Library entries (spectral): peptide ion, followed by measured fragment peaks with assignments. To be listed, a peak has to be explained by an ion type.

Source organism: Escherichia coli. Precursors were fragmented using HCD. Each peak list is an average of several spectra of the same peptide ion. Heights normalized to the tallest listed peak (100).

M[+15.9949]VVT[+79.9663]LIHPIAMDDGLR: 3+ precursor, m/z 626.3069
175.1189 36 y(1)
183.1128 12 b(2)-CH4SO
282.1808 32 b(3)-CH4SO
345.2242 100 y(3)
460.2511 44 y(4)
575.2785 11 y(5)
706.3180 22 y(6)
777.3557 98 y(7)
1124.5513 34 y(10)
Match probability: 98%

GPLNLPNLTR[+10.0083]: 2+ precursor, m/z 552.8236
127.0864 100 a(2)
155.0811 89 b(2)
185.1270 58 y(1)
250.1537 10 b(3)-H2O
268.1647 9 b(3)
610.3531 99 y(5)
723.4365 21 y(6)
837.4794 37 y(7)
950.5626 13 y(8)
Match probability: 99%

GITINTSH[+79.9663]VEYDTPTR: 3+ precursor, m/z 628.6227
136.0754 16 Imm-Y
143.1177 100 a(2)
171.1127 22 b(2)
175.1189 44 y(1)
254.1496 22 b(3)-H2O
272.1602 12 b(3)
356.1919 25 y(3)-NH3
367.2335 8 b(4)-H2O
373.2185 22 y(3)
474.2663 84 y(4)
571.2829 28 y(5)-H2O
589.2933 16 y(5)
669.3561 11 b(7)-H2O
734.3454 46 y(6)-H2O
752.3544 35 y(6)
863.3889 92 y(7)-H2O
881.3975 60 y(7)
962.4553 47 y(8)-H2O
980.4675 35 y(8)
Match probability: 99%

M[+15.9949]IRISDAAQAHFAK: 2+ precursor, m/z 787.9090
84.0813 46 Imm-K-NH3
86.0969 88 Imm-L/I
110.0717 72 Imm-H
120.0809 13 Imm-F
129.1022 61 y(1)-H2O
130.0861 37 y(1)-NH3
147.1127 78 y(1)
218.1497 37 y(2)
365.2176 76 y(3)
502.2763 53 y(4)
573.3151 59 y(5)
701.3718 62 y(6)
772.4108 57 y(7)
843.4420 42 y(8)
958.4758 66 y(9)
1045.5068 100 y(10)
Match probability: 99%